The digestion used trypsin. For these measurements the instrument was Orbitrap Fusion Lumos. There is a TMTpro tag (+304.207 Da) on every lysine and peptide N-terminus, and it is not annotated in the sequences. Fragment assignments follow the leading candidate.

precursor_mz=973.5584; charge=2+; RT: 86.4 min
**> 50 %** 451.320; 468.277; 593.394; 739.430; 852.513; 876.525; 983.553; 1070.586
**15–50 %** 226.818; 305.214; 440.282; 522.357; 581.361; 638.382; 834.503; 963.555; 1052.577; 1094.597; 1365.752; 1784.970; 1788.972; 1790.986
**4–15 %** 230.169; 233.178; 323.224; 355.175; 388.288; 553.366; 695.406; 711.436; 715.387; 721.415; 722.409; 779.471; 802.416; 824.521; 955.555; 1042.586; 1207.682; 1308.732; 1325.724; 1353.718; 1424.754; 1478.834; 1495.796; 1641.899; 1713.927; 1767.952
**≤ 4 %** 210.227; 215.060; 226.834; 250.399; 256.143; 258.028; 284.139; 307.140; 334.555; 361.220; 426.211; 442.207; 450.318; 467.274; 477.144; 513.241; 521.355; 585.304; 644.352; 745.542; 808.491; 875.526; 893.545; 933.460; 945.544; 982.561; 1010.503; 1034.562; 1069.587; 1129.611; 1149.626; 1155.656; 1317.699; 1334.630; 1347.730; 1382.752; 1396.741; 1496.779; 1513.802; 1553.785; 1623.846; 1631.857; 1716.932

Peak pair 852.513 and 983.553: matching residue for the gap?
The peaks are 131.040 apart, matching methionine (M) with residue mass 131.040.

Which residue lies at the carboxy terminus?
Lysine, written K.

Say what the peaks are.
PW-28 internal	256.143
PW internal	284.139
tag ion	305.214
PWA internal	355.175
PWAA internal	426.211
a1	440.282
SPWA internal	442.207
y1	451.320
b1	468.277
y2	522.357
a2	553.366
b2	581.361
y3	593.394
b3	638.382
a4	711.436
b4-18	721.415
b4	739.430
y4	779.471
a5	824.521
b5-18	834.503
b5	852.513
y5	876.525
y6-18	945.544
a6	955.555
y6	963.555
b6	983.553
a7	1042.586
b7-18	1052.577
b7	1070.586
y7	1094.597
b8-18	1149.626
y8	1207.682
y9	1308.732
a9	1325.724
y10-18	1347.730
b9	1353.718
y10	1365.752
b10	1424.754
y11	1478.834
b11	1495.796

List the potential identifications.
1. YLGTIMSPWAAK, probability 0.99

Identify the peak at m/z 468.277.
m/z 468.277 is due to b1, that is, the first residue (Y), charge 1+.

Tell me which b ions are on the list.
b1, b2, b3, b4, b5, b6, b7, b9, b10 and b11.